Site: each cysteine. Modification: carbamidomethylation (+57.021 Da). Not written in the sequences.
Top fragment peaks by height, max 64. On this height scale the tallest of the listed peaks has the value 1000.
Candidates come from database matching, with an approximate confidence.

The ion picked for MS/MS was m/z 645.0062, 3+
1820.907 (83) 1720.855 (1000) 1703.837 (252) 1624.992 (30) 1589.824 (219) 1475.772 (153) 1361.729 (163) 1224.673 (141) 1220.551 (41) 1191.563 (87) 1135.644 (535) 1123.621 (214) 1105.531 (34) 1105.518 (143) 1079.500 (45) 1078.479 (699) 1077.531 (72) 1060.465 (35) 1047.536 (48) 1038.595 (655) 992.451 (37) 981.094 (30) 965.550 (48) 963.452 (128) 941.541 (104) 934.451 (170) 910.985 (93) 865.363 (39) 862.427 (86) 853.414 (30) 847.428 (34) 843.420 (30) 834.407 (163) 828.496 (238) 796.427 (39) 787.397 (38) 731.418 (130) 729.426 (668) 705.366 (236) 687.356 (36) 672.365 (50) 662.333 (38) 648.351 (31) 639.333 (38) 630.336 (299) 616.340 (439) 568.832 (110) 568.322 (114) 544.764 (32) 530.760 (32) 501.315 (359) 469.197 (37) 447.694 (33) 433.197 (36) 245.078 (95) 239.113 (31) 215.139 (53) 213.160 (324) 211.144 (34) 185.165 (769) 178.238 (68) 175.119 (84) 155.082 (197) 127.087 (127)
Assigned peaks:
- 175.12: y1
- 501.32: y4
- 616.34: y5
- 729.43: y6
- 828.50: y7
- 965.55: y8
- 1123.62: y10
- 1224.67: y11
- 1361.73: y12
- 1475.77: y13
- 1589.82: y14
- 1720.86: y15
- 213.16: b2
- 1105.52: b10
- 672.37: y12-H2O 2+
- 1703.84: y15-NH3
- 185.17: a2
- 1077.53: a10
- 639.33: p-NH3 3+
- 239.11: internal-HT
What it could be:
#1 LVMNNHTGTHVLN(+0.98)NVLR (secure)
Formula: C82H137N27O25S; Theoretical neutral mass: 1932.0000 Da; Precursor error: -1.7 ppm; Intensity explained: 52%; Bonds covered: 12 of 16; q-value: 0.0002; Measured neutral mass: 1931.997 Da; Stretches of unproven order: L1-V2, G8-T9, N14-L16

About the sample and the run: Species in the dataset: Spodoptera frugiperda and Trichoplusia ni. Sample details: strain: High Five; material: cells; extract: tryptic peptides, high pH reversed-phase prefractionated; method: MaxQuant Andromeda peak list, HCD FTMS. Cleaved with trypsin. Fragments with a clear isotope pattern were recalculated as singly charged ions.